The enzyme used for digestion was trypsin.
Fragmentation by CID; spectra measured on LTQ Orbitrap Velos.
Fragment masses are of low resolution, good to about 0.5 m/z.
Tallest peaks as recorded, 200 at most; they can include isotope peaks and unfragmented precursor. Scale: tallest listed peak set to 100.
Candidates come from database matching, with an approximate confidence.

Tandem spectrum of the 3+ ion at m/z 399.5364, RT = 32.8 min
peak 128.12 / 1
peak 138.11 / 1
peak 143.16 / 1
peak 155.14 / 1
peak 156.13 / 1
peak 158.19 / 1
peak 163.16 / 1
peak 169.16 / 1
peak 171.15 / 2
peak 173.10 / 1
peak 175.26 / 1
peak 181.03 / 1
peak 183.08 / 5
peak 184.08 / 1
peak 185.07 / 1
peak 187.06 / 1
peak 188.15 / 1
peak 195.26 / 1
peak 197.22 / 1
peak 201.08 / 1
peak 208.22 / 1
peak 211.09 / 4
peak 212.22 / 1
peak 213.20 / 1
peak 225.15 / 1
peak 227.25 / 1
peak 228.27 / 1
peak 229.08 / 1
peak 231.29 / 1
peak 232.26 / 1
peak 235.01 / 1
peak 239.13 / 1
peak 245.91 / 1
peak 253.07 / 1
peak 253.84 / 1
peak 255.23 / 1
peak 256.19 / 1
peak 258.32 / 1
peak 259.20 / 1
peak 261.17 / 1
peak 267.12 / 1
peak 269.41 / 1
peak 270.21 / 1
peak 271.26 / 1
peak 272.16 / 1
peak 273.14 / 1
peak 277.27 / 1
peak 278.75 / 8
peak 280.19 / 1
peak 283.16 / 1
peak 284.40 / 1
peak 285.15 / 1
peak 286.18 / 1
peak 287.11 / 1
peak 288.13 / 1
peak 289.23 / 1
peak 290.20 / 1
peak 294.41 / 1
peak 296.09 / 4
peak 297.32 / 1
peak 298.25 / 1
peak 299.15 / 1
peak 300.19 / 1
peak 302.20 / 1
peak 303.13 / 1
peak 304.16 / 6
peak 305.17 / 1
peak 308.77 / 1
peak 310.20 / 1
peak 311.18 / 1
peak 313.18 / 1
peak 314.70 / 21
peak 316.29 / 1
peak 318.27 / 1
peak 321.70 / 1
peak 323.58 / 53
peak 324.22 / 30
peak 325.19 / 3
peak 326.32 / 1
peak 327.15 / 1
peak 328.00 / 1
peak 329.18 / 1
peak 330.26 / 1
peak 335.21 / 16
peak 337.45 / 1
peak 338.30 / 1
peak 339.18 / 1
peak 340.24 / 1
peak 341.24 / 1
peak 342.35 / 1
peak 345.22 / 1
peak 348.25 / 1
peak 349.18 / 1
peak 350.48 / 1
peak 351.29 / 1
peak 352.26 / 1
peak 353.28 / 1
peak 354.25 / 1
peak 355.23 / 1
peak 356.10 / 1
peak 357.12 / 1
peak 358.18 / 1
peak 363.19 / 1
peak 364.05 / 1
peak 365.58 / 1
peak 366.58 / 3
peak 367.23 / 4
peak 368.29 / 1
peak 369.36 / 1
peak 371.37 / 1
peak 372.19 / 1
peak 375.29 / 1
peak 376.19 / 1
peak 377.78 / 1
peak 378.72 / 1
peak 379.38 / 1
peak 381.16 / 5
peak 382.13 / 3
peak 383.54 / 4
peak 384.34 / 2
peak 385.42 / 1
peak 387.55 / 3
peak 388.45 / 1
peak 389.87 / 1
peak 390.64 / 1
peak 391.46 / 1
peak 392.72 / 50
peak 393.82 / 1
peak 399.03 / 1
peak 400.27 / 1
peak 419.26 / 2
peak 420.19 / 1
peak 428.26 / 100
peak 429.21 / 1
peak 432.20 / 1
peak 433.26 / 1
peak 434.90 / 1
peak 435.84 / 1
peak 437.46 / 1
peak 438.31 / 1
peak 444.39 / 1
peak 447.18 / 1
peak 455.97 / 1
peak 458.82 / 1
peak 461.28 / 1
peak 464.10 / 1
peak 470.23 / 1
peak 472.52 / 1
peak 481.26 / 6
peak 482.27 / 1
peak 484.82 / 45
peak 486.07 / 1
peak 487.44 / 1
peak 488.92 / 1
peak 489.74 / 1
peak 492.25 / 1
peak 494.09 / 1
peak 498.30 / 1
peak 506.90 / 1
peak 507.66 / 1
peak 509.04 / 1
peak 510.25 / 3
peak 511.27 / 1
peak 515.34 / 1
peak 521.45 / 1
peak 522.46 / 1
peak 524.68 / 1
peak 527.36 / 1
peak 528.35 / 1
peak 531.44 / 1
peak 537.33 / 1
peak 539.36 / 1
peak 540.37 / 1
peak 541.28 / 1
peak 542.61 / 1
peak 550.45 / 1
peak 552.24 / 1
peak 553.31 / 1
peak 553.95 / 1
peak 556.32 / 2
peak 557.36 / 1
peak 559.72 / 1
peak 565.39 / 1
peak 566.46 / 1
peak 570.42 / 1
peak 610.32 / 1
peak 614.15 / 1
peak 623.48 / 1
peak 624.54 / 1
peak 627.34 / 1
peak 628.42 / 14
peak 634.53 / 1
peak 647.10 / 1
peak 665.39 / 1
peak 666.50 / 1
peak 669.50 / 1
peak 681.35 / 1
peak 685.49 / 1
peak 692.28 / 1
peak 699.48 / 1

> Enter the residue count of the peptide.
Length: 10 residues.

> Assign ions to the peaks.
y2 +ER: 304.16
y4^2 +HD: 278.75
y5^2 +L: 335.21
y6^2 +D: 392.72
y7^2 +A: 428.26
y8^2 +L: 484.82
y8^3: 323.58
b2-18: 211.09
b3-18: 324.22
b5-18: 510.25
b5-18 M+1: 511.27

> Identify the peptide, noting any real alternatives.
  EVLADLHDER - very high